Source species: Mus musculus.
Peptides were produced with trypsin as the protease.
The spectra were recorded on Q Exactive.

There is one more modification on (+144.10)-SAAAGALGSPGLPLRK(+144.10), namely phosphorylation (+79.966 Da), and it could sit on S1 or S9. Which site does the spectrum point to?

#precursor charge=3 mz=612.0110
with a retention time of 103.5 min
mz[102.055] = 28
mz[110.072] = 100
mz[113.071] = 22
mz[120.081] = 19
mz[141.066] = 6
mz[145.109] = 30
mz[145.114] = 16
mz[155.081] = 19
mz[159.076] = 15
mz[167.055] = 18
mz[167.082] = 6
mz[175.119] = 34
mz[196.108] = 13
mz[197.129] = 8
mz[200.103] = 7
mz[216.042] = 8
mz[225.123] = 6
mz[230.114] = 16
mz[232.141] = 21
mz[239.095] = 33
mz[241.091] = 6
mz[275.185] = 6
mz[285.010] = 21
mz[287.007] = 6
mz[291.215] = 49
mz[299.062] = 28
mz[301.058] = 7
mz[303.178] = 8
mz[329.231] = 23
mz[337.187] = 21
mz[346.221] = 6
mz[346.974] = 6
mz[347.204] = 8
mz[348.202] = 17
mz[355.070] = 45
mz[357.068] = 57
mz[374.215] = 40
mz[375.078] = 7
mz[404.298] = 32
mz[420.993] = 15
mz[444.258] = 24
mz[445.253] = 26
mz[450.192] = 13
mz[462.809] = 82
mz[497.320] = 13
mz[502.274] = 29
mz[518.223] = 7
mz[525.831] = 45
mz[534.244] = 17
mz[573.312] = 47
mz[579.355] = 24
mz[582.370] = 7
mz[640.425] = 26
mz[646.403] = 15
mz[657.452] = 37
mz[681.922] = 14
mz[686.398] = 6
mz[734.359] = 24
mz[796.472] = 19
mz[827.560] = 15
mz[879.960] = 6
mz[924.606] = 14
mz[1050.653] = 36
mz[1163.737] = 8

Looking at b3 at 374.215, b5 at 502.274 and b6 at 573.312, the match is with S9, not with S1. The modification is placed on S9, which gives (+144.10)-SAAAGALGS(+79.97)PGLPLRK(+144.10).

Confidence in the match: high, 99%
Fragment ions: intact tag (145.109); PG internal (155.081); AAG internal (200.103); b1 (232.141); a2 (275.185); y1 (291.215); b2 (303.178); y4++ (329.231); a3 (346.221); b3 (374.215); b4 (445.253); y7++ (462.809); y8-H3PO4++ (497.320); b5 (502.274); y9-H3PO4++ (525.831); b6 (573.312); parent-H3PO4+++ (579.355); y10-H3PO4++ (582.370); y4-NH3 (640.425); y12-H3PO4++ (646.403); y4 (657.452); y13-H3PO4++ (681.922); b7 (686.398); y6 (827.560); y7 (924.606); y9-H3PO4 (1050.653); y10-H3PO4 (1163.737)